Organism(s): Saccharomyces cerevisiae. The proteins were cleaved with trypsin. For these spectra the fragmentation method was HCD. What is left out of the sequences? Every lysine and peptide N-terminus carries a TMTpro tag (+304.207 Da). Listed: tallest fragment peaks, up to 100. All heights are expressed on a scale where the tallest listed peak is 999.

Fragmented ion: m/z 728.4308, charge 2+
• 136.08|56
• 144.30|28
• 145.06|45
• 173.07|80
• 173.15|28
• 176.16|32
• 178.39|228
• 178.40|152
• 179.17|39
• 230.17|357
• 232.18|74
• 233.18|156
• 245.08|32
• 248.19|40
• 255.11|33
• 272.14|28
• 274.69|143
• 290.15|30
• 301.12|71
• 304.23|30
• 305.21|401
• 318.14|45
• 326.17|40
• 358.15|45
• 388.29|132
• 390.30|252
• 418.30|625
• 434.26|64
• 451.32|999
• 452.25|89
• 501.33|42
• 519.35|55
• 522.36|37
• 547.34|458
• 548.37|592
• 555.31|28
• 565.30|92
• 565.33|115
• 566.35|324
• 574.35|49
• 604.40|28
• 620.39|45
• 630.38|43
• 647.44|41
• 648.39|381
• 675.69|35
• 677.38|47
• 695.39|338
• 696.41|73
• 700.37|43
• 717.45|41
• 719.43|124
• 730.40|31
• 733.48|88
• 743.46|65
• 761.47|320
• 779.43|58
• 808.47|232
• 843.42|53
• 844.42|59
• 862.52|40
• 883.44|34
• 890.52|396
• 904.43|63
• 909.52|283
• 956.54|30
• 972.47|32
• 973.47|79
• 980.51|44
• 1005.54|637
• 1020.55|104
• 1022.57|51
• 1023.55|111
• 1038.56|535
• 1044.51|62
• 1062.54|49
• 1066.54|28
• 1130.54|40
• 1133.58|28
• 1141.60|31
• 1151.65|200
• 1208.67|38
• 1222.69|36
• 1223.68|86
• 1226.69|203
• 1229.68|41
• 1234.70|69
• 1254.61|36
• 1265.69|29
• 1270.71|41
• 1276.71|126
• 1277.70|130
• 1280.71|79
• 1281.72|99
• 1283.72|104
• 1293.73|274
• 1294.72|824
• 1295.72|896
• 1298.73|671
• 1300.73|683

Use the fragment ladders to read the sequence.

The neutral mass is 1454.847 Da for the 2+ precursor at m/z 728.4308.

y series from the C-terminal end, starting value H2O + H+ (19.018):
y1 451.32: +432.30 = K(+304.21)
y2 566.35: +115.03 = D
y3 695.39: +129.04 = E
y4 808.47: +113.08 = L/I
y5 909.52: +101.05 = T
y6 1038.56: +129.04 = E
Remainder from the last y ion to MH+: 417.29 = L/I with the terminal +304.21

b fragments, read from the N-terminus, starting with one proton (1.007):
b1 418.30: +417.29 = L/I with the terminal +304.21
b2 547.34: +129.04 = E
b3 648.39: +101.05 = T
b4 761.47: +113.08 = L/I
b5 890.52: +129.05 = E
b6 1005.54: +115.02 = D
Spacing between the final b ion and MH+ minus water: 432.30 = K(+304.21)

The spectrum is assigned to IETLEDK, calculated mass 1454.848 Da. Telling L from I takes more than these masses.

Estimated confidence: 99%
Fragment annotation:
mz,ion
245.08,ED internal
305.21,cleaved tag
390.30,a1
418.30,b1
451.32,y1
519.35,a2
547.34,b2
566.35,y2
620.39,a3
630.38,b3-H2O
648.39,b3
677.38,y3-H2O
695.39,y3
719.43,prec-H2O++
733.48,a4
743.46,b4-H2O
761.47,b4
808.47,y4
862.52,a5
890.52,b5
909.52,y5
1005.54,b6
1020.55,y6-H2O
1038.56,y6